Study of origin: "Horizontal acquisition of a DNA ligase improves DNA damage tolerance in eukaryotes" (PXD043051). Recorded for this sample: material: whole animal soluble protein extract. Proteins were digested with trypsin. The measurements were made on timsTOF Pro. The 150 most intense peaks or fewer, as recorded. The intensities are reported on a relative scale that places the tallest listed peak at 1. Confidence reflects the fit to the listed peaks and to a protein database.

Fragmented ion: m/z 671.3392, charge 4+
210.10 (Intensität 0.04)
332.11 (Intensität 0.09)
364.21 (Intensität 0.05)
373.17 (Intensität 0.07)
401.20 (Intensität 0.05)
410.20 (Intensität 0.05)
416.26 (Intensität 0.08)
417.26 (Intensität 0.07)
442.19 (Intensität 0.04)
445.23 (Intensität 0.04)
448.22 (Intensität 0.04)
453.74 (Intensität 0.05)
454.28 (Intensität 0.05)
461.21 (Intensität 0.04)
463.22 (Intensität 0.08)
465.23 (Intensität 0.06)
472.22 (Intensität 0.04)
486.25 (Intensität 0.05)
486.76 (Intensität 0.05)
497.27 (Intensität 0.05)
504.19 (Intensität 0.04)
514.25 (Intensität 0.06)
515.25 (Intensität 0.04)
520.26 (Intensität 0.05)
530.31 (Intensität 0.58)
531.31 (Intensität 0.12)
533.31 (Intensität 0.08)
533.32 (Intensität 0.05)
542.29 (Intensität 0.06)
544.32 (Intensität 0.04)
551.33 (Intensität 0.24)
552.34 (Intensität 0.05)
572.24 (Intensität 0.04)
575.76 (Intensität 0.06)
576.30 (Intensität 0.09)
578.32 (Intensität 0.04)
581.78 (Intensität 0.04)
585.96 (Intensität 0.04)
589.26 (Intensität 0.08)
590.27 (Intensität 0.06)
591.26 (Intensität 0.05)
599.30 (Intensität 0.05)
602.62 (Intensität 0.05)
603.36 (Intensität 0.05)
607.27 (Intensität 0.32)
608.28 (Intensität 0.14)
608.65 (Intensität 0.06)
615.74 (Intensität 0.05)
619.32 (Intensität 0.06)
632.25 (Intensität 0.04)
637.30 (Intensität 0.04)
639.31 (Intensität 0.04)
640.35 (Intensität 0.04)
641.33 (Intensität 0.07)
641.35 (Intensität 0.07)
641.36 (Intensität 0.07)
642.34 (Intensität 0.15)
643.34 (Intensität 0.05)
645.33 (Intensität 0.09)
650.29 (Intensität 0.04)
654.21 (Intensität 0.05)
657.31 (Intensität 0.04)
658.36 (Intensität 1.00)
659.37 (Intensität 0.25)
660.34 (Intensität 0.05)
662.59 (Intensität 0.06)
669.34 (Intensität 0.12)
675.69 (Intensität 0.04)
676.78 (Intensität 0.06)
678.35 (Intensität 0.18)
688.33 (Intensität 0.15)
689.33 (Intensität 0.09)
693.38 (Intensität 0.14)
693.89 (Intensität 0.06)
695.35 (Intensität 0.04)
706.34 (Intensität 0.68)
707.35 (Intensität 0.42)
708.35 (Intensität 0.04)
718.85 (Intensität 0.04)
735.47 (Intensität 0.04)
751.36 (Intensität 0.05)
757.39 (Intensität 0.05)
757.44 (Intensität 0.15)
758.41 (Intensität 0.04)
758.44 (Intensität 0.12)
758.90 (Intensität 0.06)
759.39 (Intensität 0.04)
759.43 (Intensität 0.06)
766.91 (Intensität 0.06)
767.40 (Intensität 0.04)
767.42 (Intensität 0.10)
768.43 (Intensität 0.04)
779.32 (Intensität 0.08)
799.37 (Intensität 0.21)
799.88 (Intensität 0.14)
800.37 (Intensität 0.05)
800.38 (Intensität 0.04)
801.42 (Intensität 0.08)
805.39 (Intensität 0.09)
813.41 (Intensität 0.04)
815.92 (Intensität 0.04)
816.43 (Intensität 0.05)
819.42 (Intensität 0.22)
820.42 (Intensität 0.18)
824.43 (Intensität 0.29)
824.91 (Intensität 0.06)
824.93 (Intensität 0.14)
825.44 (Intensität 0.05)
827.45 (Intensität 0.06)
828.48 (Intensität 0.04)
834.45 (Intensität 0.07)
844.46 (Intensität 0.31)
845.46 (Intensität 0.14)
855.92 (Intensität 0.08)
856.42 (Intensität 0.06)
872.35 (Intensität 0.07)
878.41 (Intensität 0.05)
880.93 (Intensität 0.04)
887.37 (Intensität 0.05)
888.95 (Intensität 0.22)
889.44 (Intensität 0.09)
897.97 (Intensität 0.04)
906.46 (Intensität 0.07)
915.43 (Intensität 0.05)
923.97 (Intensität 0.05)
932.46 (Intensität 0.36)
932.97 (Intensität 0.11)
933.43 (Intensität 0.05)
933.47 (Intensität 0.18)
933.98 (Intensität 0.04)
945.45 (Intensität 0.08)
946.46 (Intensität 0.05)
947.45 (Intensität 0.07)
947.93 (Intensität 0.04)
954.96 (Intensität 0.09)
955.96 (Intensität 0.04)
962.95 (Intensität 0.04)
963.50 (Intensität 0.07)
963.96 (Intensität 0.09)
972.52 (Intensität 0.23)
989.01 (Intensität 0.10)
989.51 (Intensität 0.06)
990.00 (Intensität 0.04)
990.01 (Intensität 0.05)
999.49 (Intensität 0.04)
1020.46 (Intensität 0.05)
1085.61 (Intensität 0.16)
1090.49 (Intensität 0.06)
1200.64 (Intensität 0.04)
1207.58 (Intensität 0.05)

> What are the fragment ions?
416.26: y3 +LQR
530.31: y4 +N
658.36: y5 +Q
757.44: y6 +V
844.46: y7 +S
972.52: y8 +Q
1085.61: y9 +L
1200.64: y10 +D
693.38: y12^2+ +GK
766.91: y13^2+ +F
824.43: y14^2+ +D
888.95: y15^2+ +E
932.46: y16^2+ +S
989.01: y17^2+ +L
373.17: b3 +DKE
607.27: b5 +SF
706.34: b6 +V
819.42: b7 +L
906.46: b8 +S
453.74: b8^2+
575.76: b10^2+ +ED
799.37: b14^2+
855.92: b15^2+ +L
758.41: y13-17^2+
815.92: y14-17^2+
442.19: b4-18
589.26: b5-18
688.33: b6-18
801.42: b7-18
889.44: b8-17
954.96: b17-17^2+
678.35: a6
332.11: internal SED
463.22: internal ESFV
531.31: y4 iso1
608.28: b5 iso1
659.37: y5 iso1
689.33: b6-18 iso1
693.89: y12^2+ iso1
707.35: b6 iso1
708.35: b6 iso2
758.44: y6 iso1
767.42: y13^2+ iso1
799.88: b14^2+ iso1
800.38: b14^2+ iso2
816.43: y14-17^2+ iso1
820.42: b7 iso1
824.93: y14^2+ iso1
845.46: y7 iso1
856.42: b15^2+ iso1
932.97: y16^2+ iso1
933.47: y16^2+ iso2
933.98: y16^2+ iso3
989.51: y17^2+ iso1
990.01: y17^2+ iso2

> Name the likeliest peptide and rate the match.
DKESFVLSEDFGKDLQSVQNLQR
Certainty: confident, 99%
Alternative assignments: -

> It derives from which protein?
Spectrin alpha chain (EDS130_LOCUS7387, A0A813WB21, Adineta ricciae), residues 175 to 197 (shared; other genes: 2).

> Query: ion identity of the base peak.
The annotation at m/z 658.36 is y5, which stands for the last 5 residues (QNLQR), charge 1+.

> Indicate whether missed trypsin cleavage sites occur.
No cut occurred after K2 and K13, so the count is 2.